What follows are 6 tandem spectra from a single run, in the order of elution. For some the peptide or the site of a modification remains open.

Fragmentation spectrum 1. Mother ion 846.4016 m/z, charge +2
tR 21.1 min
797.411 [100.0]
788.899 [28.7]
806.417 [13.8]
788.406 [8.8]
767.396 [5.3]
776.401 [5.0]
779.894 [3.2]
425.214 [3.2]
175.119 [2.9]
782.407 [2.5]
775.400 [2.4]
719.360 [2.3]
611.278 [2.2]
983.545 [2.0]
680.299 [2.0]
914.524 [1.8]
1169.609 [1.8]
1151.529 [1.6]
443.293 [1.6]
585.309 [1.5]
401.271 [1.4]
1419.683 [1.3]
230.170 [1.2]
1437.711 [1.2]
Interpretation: (+229.16)-GRLQTES(+79.97)GEYSR, probability 90%
Mods: a TMT 6/10/11-plex tag on the N-terminus and phosphorylation on S7
Residues the ladder does not order: G1-R2, L3-E6, G8-E9, Y10-S11
Labelled peaks:
797.411 [100.0] p-H3PO4 2+
788.899 [28.7] ?
806.417 [13.8] ?
788.406 [8.8] ?
767.396 [5.3] ?
776.401 [5.0] ?
779.894 [3.2] ?
425.214 [3.2] y3
175.119 [2.9] y1
782.407 [2.5] ?
775.400 [2.4] ?
719.360 [2.3] ?
611.278 [2.2] y5
983.545 [2.0] b7-H3PO4
680.299 [2.0] y6-H3PO4
914.524 [1.8] b6
1169.609 [1.8] b9-H3PO4
1151.529 [1.6] y10-H3PO4
443.293 [1.6] b2
585.309 [1.5] b9-H3PO4 2+
401.271 [1.4] ?
1419.683 [1.3] ?
230.170 [1.2] tag ion
1437.711 [1.2] ?

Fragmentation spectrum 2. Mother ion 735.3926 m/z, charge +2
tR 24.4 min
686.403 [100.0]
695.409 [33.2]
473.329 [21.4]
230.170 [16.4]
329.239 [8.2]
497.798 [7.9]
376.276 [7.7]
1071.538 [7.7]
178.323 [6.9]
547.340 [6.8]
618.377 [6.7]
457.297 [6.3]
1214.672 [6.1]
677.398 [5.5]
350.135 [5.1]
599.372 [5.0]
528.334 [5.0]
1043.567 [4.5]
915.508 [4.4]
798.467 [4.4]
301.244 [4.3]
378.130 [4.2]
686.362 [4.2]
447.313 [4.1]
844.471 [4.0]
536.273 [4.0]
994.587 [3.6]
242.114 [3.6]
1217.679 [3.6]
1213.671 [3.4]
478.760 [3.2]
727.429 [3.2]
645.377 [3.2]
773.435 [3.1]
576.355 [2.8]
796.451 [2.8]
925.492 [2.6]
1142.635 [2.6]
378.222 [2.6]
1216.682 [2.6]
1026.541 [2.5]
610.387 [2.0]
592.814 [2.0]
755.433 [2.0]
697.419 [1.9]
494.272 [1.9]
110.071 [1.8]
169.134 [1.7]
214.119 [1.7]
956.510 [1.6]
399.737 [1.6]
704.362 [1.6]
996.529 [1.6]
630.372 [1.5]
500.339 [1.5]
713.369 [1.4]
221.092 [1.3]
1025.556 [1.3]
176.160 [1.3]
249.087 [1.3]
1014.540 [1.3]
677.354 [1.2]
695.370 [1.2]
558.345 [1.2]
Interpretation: (+229.16)-VQAAQS(+79.97)EAK(+229.16), probability 99%
Mods: a TMT 6/10/11-plex tag on the N-terminus, phosphorylation on S6 and a TMT 6/10/11-plex tag on K9
Residues the ladder does not order: none
Labelled peaks:
686.403 [100.0] p-H3PO4 2+
695.409 [33.2] ?
473.329 [21.4] ?
230.170 [16.4] tag ion
329.239 [8.2] b1
497.798 [7.9] ?
376.276 [7.7] y1
1071.538 [7.7] ?
178.323 [6.9] ?
547.340 [6.8] ?
618.377 [6.7] ?
457.297 [6.3] b2
1214.672 [6.1] ?
677.398 [5.5] ?
350.135 [5.1] ?
599.372 [5.0] b4
528.334 [5.0] b3
1043.567 [4.5] y8-H3PO4
915.508 [4.4] y7-H3PO4
798.467 [4.4] ?
301.244 [4.3] a1
378.130 [4.2] ?
686.362 [4.2] ?
447.313 [4.1] y2
844.471 [4.0] y6-H3PO4
536.273 [4.0] ?
994.587 [3.6] ?
242.114 [3.6] ?
1217.679 [3.6] ?
1213.671 [3.4] ?
478.760 [3.2] ?
727.429 [3.2] b5
645.377 [3.2] y4-H3PO4
773.435 [3.1] y5-H3PO4
576.355 [2.8] y3
796.451 [2.8] b6-H3PO4
925.492 [2.6] b7-H3PO4
1142.635 [2.6] ?
378.222 [2.6] ?
1216.682 [2.6] ?
1026.541 [2.5] ?
610.387 [2.0] ?
592.814 [2.0] ?
755.433 [2.0] ?
697.419 [1.9] ?
494.272 [1.9] ?
110.071 [1.8] ?
169.134 [1.7] ?
214.119 [1.7] ?
956.510 [1.6] ?
399.737 [1.6] ?
704.362 [1.6] ?
996.529 [1.6] b8-H3PO4
630.372 [1.5] ?
500.339 [1.5] a3
713.369 [1.4] ?
221.092 [1.3] ?
1025.556 [1.3] ?
176.160 [1.3] ?
249.087 [1.3] ?
1014.540 [1.3] ?
677.354 [1.2] ?
695.370 [1.2] ?
558.345 [1.2] y3-H2O

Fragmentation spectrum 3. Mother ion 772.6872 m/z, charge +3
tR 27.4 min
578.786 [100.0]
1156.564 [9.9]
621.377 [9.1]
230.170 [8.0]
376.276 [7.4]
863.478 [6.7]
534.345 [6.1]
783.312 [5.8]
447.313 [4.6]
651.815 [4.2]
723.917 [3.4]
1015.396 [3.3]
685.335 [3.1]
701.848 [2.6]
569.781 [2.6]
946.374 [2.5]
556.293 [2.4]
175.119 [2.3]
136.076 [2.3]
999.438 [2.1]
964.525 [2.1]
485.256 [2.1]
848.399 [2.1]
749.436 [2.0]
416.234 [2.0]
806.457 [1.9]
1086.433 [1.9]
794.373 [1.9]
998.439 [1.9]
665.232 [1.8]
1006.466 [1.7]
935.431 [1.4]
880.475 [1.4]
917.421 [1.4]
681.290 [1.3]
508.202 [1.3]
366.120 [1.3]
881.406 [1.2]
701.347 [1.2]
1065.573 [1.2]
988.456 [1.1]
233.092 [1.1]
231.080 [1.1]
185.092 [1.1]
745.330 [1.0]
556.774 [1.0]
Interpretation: (+229.16)-ADS(+79.97)AEYSAM(+15.99)TTGGQSSAK(+229.16), probability 99%
Mods: a TMT 6/10/11-plex tag on the N-terminus, phosphorylation on S3, oxidation on M9 and a TMT 6/10/11-plex tag on K18
Residues the ladder does not order: A1-D2, S3-E5, S7-M9
Labelled peaks:
578.786 [100.0] ?
1156.564 [9.9] ?
621.377 [9.1] y4
230.170 [8.0] tag ion
376.276 [7.4] y1
863.478 [6.7] y7
534.345 [6.1] y3
783.312 [5.8] b5
447.313 [4.6] y2
651.815 [4.2] ?
723.917 [3.4] ?
1015.396 [3.3] b7-H2O
685.335 [3.1] b5-H3PO4
701.848 [2.6] ?
569.781 [2.6] ?
946.374 [2.5] b6
556.293 [2.4] b4-H3PO4
175.119 [2.3] ?
136.076 [2.3] imm(Y)
999.438 [2.1] ?
964.525 [2.1] y8
485.256 [2.1] b3-H3PO4
848.399 [2.1] b6-H3PO4
749.436 [2.0] y5
416.234 [2.0] b2
806.457 [1.9] y6
1086.433 [1.9] b8-H2O
794.373 [1.9] ?
998.439 [1.9] ?
665.232 [1.8] ?
1006.466 [1.7] b8-H3PO4
935.431 [1.4] b7-H3PO4
880.475 [1.4] ?
917.421 [1.4] ?
681.290 [1.3] ?
508.202 [1.3] ?
366.120 [1.3] ?
881.406 [1.2] ?
701.347 [1.2] ?
1065.573 [1.2] y9
988.456 [1.1] ?
233.092 [1.1] ?
231.080 [1.1] ?
185.092 [1.1] ?
745.330 [1.0] ?
556.774 [1.0] ?

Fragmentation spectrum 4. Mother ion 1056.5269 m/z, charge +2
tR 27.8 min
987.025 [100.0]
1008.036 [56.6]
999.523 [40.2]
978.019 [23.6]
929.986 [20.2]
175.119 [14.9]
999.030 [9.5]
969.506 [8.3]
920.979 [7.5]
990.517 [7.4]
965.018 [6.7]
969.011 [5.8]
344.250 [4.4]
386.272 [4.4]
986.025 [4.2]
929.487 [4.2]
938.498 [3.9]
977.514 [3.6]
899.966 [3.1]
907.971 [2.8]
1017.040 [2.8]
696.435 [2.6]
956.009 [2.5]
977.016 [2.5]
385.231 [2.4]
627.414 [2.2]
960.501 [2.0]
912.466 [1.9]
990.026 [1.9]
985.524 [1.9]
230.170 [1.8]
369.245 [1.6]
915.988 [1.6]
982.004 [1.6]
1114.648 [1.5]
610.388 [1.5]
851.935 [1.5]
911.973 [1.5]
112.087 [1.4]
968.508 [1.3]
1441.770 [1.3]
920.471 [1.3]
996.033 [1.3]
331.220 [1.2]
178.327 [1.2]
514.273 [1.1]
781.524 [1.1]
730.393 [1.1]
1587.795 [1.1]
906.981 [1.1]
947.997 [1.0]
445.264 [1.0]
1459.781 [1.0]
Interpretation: (+229.16)-RLQSIGTENT(+79.97)EENRR, probability 80% or (+229.16)-RLQS(+79.97)IGTENTEENRR, probability 5%
Labelled peaks, taking the likeliest candidate:
987.025 [100.0] ?
1008.036 [56.6] ?
999.523 [40.2] ?
978.019 [23.6] ?
929.986 [20.2] ?
175.119 [14.9] y1
999.030 [9.5] ?
969.506 [8.3] ?
920.979 [7.5] ?
990.517 [7.4] ?
965.018 [6.7] ?
969.011 [5.8] ?
344.250 [4.4] ?
386.272 [4.4] b1
986.025 [4.2] ?
929.487 [4.2] ?
938.498 [3.9] ?
977.514 [3.6] ?
899.966 [3.1] ?
907.971 [2.8] ?
1017.040 [2.8] ?
696.435 [2.6] b4-H2O
956.009 [2.5] ?
977.016 [2.5] ?
385.231 [2.4] ?
627.414 [2.2] b3
960.501 [2.0] ?
912.466 [1.9] ?
990.026 [1.9] ?
985.524 [1.9] ?
230.170 [1.8] tag ion
369.245 [1.6] ?
915.988 [1.6] ?
982.004 [1.6] ?
1114.648 [1.5] b8
610.388 [1.5] b3-NH3
851.935 [1.5] ?
911.973 [1.5] ?
112.087 [1.4] imm(R-NH3)
968.508 [1.3] ?
1441.770 [1.3] ?
920.471 [1.3] b14-H3PO4 2+
996.033 [1.3] ?
331.220 [1.2] y2
178.327 [1.2] ?
514.273 [1.1] ?
781.524 [1.1] ?
730.393 [1.1] ?
1587.795 [1.1] ?
906.981 [1.1] ?
947.997 [1.0] ?
445.264 [1.0] y3
1459.781 [1.0] ?

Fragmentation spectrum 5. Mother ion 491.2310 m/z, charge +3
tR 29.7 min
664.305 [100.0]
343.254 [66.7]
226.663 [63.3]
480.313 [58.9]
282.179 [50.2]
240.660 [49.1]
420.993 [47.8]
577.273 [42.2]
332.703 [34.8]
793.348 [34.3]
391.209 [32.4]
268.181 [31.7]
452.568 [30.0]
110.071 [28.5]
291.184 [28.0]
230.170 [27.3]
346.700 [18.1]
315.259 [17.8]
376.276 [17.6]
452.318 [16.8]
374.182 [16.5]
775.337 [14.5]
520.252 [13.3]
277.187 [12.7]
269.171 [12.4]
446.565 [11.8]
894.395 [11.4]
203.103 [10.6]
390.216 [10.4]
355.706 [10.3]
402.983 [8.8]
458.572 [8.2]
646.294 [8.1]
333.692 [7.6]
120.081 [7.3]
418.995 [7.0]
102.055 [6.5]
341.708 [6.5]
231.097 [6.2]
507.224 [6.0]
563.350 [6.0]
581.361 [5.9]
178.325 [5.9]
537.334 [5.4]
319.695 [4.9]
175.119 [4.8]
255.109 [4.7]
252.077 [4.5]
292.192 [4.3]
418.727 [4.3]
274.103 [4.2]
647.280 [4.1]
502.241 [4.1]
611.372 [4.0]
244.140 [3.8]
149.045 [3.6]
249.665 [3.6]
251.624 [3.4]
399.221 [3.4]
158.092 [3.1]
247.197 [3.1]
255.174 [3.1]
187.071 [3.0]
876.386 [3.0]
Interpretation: (+229.16)-LHTESGEFS(+79.97)R, probability 99%
Mods: a TMT 6/10/11-plex tag on the N-terminus and phosphorylation on S9
Residues the ladder does not order: G6-S9
Labelled peaks:
664.305 [100.0] y6-H3PO4
343.254 [66.7] b1
226.663 [63.3] ?
480.313 [58.9] b2
282.179 [50.2] b3-H2O 2+
240.660 [49.1] b2 2+
420.993 [47.8] ?
577.273 [42.2] y5-H3PO4
332.703 [34.8] ?
793.348 [34.3] y7-H3PO4
391.209 [32.4] y3-H3PO4
268.181 [31.7] ?
452.568 [30.0] ?
110.071 [28.5] imm(H)
291.184 [28.0] b3 2+
230.170 [27.3] tag ion
346.700 [18.1] b4-H2O 2+
315.259 [17.8] a1
376.276 [17.6] ?
452.318 [16.8] a2
374.182 [16.5] ?
775.337 [14.5] ?
520.252 [13.3] y4-H3PO4
277.187 [12.7] ?
269.171 [12.4] ?
446.565 [11.8] ?
894.395 [11.4] y8-H3PO4
203.103 [10.6] int. TE-CO
390.216 [10.4] b5-H2O 2+
355.706 [10.3] b4 2+
402.983 [8.8] ?
458.572 [8.2] p-H3PO4 3+
646.294 [8.1] ?
333.692 [7.6] ?
120.081 [7.3] imm(F)
418.995 [7.0] ?
102.055 [6.5] imm(E)
341.708 [6.5] ?
231.097 [6.2] int. TE
507.224 [6.0] ?
563.350 [6.0] b3-H2O
581.361 [5.9] b3
178.325 [5.9] ?
537.334 [5.4] ?
319.695 [4.9] ?
175.119 [4.8] y1
255.109 [4.7] ?
252.077 [4.5] ?
292.192 [4.3] ?
418.727 [4.3] b6-H2O 2+
274.103 [4.2] int. ESG
647.280 [4.1] ?
502.241 [4.1] ?
611.372 [4.0] ?
244.140 [3.8] y2-H3PO4
149.045 [3.6] ?
249.665 [3.6] ?
251.624 [3.4] ?
399.221 [3.4] b5 2+
158.092 [3.1] y1-NH3
247.197 [3.1] ?
255.174 [3.1] ?
187.071 [3.0] int. GE
876.386 [3.0] ?

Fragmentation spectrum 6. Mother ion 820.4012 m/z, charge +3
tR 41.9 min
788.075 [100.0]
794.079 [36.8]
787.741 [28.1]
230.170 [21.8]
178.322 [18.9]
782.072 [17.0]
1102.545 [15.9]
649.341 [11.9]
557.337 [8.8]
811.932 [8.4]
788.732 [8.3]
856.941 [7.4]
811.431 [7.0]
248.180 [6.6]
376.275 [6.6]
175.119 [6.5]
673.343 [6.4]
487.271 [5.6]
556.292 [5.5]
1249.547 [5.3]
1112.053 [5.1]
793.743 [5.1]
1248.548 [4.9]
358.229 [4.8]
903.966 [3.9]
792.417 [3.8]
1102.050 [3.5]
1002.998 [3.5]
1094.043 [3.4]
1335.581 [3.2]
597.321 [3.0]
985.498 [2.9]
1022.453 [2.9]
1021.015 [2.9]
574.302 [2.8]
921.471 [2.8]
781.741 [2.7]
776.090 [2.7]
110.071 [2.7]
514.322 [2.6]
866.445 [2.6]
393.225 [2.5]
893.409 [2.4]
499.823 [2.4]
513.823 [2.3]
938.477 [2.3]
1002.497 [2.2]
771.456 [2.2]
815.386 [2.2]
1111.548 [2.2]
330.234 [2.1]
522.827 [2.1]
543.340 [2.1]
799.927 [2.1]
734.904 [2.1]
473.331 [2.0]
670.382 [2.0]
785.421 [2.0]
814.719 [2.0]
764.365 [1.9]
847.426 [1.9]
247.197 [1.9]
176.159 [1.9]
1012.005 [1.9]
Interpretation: (+229.16)-QESLK(+229.16)S(+79.97)PEEEDQQAFR, probability 65% or (+229.16)-QES(+79.97)LK(+229.16)SPEEEDQQAFR, probability 35%
Labelled peaks, taking the likeliest candidate:
788.075 [100.0] ?
794.079 [36.8] ?
787.741 [28.1] p-H3PO4 3+
230.170 [21.8] tag ion
178.322 [18.9] ?
782.072 [17.0] ?
1102.545 [15.9] ?
649.341 [11.9] y5
557.337 [8.8] b6-H3PO4 2+
811.932 [8.4] ?
788.732 [8.3] ?
856.941 [7.4] b11-H3PO4 2+
811.431 [7.0] ?
248.180 [6.6] ?
376.275 [6.6] ?
175.119 [6.5] y1
673.343 [6.4] ?
487.271 [5.6] b2
556.292 [5.5] b3-H2O
1249.547 [5.3] y10 isotope
1112.053 [5.1] ?
793.743 [5.1] ?
1248.548 [4.9] y10
358.229 [4.8] b1
903.966 [3.9] ?
792.417 [3.8] ?
1102.050 [3.5] ?
1002.998 [3.5] y15-H3PO4 2+ isotope
1094.043 [3.4] b15-H3PO4 2+
1335.581 [3.2] ?
597.321 [3.0] b6-H2O 2+
985.498 [2.9] ?
1022.453 [2.9] y8
1021.015 [2.9] ?
574.302 [2.8] b3
921.471 [2.8] ?
781.741 [2.7] ?
776.090 [2.7] ?
110.071 [2.7] ?
514.322 [2.6] b5-H2O 2+ isotope
866.445 [2.6] ?
393.225 [2.5] y3
893.409 [2.4] y7
499.823 [2.4] ?
513.823 [2.3] b5-H2O 2+
938.477 [2.3] ?
1002.497 [2.2] y15-H3PO4 2+
771.456 [2.2] ?
815.386 [2.2] ?
1111.548 [2.2] ?
330.234 [2.1] a1
522.827 [2.1] b5 2+
543.340 [2.1] ?
799.927 [2.1] ?
734.904 [2.1] b9-H3PO4 2+
473.331 [2.0] ?
670.382 [2.0] b8-H3PO4 2+
785.421 [2.0] ?
814.719 [2.0] p-NH3 3+
764.365 [1.9] y6
847.426 [1.9] ?
247.197 [1.9] ?
176.159 [1.9] ?
1012.005 [1.9] ?

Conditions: The sample originates from Mus musculus. Recorded for this sample: strain: C57BL/6J; material: quadriceps muscle; extract: TiO2 phosphopeptide enrichment (acetyl-lysine flow-through); sex: male; mixed groups: young, aged, aged + Corylin, pooled reference. Proteins were digested with trypsin. The instrument used was Orbitrap Fusion Lumos.